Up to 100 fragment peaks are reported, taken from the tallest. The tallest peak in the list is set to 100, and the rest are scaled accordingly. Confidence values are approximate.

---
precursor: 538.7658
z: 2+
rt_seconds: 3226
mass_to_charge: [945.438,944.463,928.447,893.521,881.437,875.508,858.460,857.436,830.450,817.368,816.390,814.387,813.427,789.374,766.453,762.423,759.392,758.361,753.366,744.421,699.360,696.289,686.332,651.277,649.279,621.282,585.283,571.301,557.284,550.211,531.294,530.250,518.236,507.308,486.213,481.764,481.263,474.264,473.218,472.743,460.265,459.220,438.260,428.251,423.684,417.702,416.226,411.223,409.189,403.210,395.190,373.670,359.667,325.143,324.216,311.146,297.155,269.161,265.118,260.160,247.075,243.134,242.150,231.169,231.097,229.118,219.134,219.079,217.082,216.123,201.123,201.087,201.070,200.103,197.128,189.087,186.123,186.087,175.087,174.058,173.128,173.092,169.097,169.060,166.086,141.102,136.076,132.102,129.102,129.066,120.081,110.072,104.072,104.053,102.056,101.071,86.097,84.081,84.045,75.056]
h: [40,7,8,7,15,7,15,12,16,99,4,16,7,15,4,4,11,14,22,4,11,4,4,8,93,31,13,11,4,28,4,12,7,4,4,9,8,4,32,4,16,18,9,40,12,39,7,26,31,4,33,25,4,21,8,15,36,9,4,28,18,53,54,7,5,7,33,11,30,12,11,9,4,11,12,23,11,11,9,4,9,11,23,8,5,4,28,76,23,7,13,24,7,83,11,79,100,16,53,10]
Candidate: MDM[+15.9949]RVPAQL
Assignment confidence: 99%
Mods: oxidation on M3 | Mass error: +1.5 ppm | Matched intensity: 61% | Bond coverage: 6 of 8 | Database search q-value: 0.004 | Measured neutral mass: 1075.517 Da | Residues whose order the peaks leave open: M1-D2, M3-R4
Annotated peaks: y1 132.102, y2 260.160, y4 428.251, y7 830.450, b2 247.075, b4 550.211, b5 649.279, b5++ 325.143, b6++ 373.670, b7 817.368, b7++ 409.189, b8++ 473.218, y2-H2O 242.150, y2-NH3 243.134, y4-NH3 411.223, y7-CH4SO 766.453, y7-NH3 813.427, y8-NH3 928.447, b4-CH4SO 486.213, b5-CH4SO 585.283, b7-CH4SO 753.366, a2 219.079, a5 621.282, a7 789.374, prec-NH3++ 530.250, PA-CO internal 141.102, PA internal 169.097, VP internal 197.128, AQ internal 200.103, PAQ internal 297.155, M[+15.9949]RV internal 403.210, DM[+15.9949]RV internal 518.236, imm(Q-NH3) 84.045, imm(L/I) 86.097, imm(Q) 101.071, imm(M) 104.053

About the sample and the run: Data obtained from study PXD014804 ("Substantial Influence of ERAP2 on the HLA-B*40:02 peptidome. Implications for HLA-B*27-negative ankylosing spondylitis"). The sample was sourced from Homo sapiens. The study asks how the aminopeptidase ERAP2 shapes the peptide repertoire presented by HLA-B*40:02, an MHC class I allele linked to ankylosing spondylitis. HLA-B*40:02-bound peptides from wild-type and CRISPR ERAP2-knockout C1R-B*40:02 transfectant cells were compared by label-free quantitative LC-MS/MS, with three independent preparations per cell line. Recorded for this sample: strain: HMy2.C1R transfected with HLA-B*40:02; material: B lymphoblastoid cells; extract: HLA class I-bound peptides (W6/32 immunoaffinity, acid elution). Enzyme: none (no digestion step). The instrument in this experiment was Q Exactive; ions were fragmented by HCD.